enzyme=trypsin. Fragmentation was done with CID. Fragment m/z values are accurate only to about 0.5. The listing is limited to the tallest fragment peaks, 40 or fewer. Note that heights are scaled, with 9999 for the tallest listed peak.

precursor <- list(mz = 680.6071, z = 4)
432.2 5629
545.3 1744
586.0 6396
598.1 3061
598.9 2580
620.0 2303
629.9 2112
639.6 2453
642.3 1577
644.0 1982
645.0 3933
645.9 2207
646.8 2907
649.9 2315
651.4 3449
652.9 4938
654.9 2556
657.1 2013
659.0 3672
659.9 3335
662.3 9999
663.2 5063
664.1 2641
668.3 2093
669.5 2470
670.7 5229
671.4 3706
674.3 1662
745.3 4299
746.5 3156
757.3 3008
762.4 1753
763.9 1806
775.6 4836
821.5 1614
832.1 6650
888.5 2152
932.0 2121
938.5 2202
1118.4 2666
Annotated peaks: 432.2 y4, 545.3 y5 +L, 674.3 y6 +E, 745.3 y7 +A, 775.6 y15^2, 832.1 y16^2 +L, 888.5 y17^2 +L, 932.0 y18^2 +S, 651.4 b13^2, 938.5 b19^2, 642.3 b13-H2O^2
Likeliest peptide: TALQDAASVSLLMTTTEAAVAELPSTK
Posterior probability: 0.90
Formula: C116H199N29O43S
Calculated monoisotopic mass: 2718.3997 Da
Bonds covered: 10 of 26
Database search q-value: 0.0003
Order taken from the database: T1-V9, T14-A19, P24-K27